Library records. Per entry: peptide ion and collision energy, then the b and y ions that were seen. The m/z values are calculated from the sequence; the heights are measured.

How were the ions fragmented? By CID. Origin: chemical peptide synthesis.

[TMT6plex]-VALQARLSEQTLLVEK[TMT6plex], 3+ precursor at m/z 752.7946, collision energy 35
329.239 15 b1
359.239 2 y4++
376.276 27 y1
400.276 6 b2
434.782 6 b6++
505.318 38 y2
513.360 8 b3
530.334 3 y7++
534.840 2 b8++
594.855 2 y8++
599.361 38 b9++
604.387 49 y3
638.372 6 y9++
641.418 6 b4
663.391 15 b10++
694.914 2 y10++
712.456 4 b5
713.914 49 b11++
717.471 100 y4
770.456 51 b12++
772.964 4 y11++
808.483 2 y12++
826.998 62 b13++
830.555 14 y5
868.557 4 b6
872.512 12 y13++
876.533 45 b14++
929.054 14 y14++
931.603 10 y6
941.054 41 b15++
964.573 54 y15++
981.641 1 b7
1059.661 15 y7
1197.715 1 b9
1275.736 3 y9
1325.774 3 b10
1388.820 2 y10
1539.906 2 b12
1652.990 2 b13
1752.058 2 b14

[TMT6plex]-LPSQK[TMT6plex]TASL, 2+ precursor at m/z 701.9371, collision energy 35
343.254 37 b1
506.831 8 b5++
527.339 1 b3
530.814 10 y8++
557.355 11 b6++
592.874 29 b7++
636.390 16 b8++
655.398 2 b4
748.477 5 y5
876.535 3 y6
963.567 3 y7
1060.620 100 y8

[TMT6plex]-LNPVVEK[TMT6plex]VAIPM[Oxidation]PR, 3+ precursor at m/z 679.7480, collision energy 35
343.254 75 b1
457.297 50 b2
516.260 25 y4
578.857 75 y8++
619.897 50 b7++
629.344 25 y5
643.379 50 y9++
653.418 25 b4
669.431 50 b8++
704.950 100 b9++
761.492 100 b10++
790.973 50 y12++
847.995 100 y13++
881.529 25 b6
883.536 25 b12++
932.063 25 b13++

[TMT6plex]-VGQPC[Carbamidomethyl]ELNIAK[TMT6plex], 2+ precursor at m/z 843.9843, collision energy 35
329.239 12 b1
376.276 19 y1
386.260 14 b2
447.313 23 y2
514.319 55 b3
560.397 11 y3
587.329 4 y8++
611.371 2 b4
674.440 20 y4
771.402 5 b5
787.524 21 y5
900.445 19 b6
916.567 7 y6
1013.529 11 b7
1076.597 5 y7
1127.572 18 b8
1173.650 100 y8
1240.656 16 b9
1301.708 3 y9
1311.693 16 b10
1358.730 27 y10

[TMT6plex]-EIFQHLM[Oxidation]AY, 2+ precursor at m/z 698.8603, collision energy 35
359.213 2 b1
400.154 6 y3
442.745 29 b5++
472.297 3 b2
499.287 32 b6++
513.238 4 y4
572.805 100 b7++
608.323 67 b8++
619.365 5 b3
650.297 6 y5
747.424 22 b4
884.483 19 b5
925.424 1 y7
997.567 19 b6

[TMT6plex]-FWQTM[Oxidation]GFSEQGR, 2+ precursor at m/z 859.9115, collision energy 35
360.199 76 y3
377.239 100 b1
464.203 1 y8++
489.242 17 y4
514.727 3 y9++
563.318 79 b2
576.274 38 y5
671.796 62 y11++
691.377 92 b3
723.342 15 y6
780.363 67 y7
792.424 3 b4
927.399 18 y8
939.460 28 b5
996.481 12 b6
1028.447 47 y9
1143.549 40 b7
1156.505 36 y10
1230.582 15 b8
1342.584 78 y11
1359.624 49 b9
1487.683 8 b10
1544.704 12 b11

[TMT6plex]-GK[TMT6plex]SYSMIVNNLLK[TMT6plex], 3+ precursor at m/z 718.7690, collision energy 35
358.747 2 y4++
366.244 2 b3++
376.276 51 y1
447.776 6 b4++
489.360 49 y2
491.292 17 b5++
521.845 6 y7++
556.812 43 b6++
587.365 5 y8++
602.444 22 y3
613.354 100 b7++
630.881 5 y9++
644.450 3 b2
662.889 63 b8++
712.413 5 y10++
731.482 5 b3
755.929 6 y11++
776.932 68 b10++
830.530 33 y5
833.474 70 b11++
890.016 19 b12++
894.545 5 b4
929.598 21 y6
934.558 2 y12++
981.577 5 b5
1042.682 6 y7
1112.617 6 b6
1225.702 5 b7
1324.770 5 b8

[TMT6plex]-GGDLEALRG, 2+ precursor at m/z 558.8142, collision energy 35
232.140 2 y2
287.192 3 b1
329.698 8 y6++
344.213 5 b2
345.224 3 y3
387.211 6 y7++
415.722 13 y8++
416.262 48 y4
459.240 89 b3
521.298 100 b8++
572.324 9 b4
658.388 85 y6
701.367 50 b5
772.404 35 b6
773.415 19 y7
830.437 2 y8
885.488 10 b7

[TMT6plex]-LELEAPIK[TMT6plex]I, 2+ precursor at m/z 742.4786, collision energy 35
343.254 11 b1
472.297 23 b2
489.360 11 y2
571.355 4 y8++
585.381 100 b3
699.497 42 y4
714.424 30 b4
770.534 18 y5
785.461 21 b5
882.513 5 b6
899.576 11 y6
995.597 4 b7
1012.660 9 y7
1141.703 4 y8

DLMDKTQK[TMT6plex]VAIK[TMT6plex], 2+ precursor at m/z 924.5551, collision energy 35
360.159 3 b3
376.276 77 y1
416.697 6 b7++
475.186 11 b4
489.360 2 y2
560.397 2 y3
572.895 3 y6++
595.326 1 b8++
603.281 1 b5
623.418 2 y7++
644.860 1 b9++
659.465 2 y4
687.466 100 y8++
704.328 35 b6
736.921 6 b11++
744.979 6 y9++
810.500 3 y10++
832.387 29 b7
867.042 4 y11++
1016.723 21 y5
1144.782 19 y6
1245.829 21 y7
1359.750 5 b10
1373.924 17 y8
1472.834 37 b11
1619.992 4 y10

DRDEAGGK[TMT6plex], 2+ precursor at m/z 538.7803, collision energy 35
272.135 3 b2
376.276 2 y1
387.162 6 b3
433.297 4 y2
481.267 100 y7++
490.319 15 y3
516.205 12 b4
561.356 15 y4
690.398 7 y5
701.285 1 b7
805.425 9 y6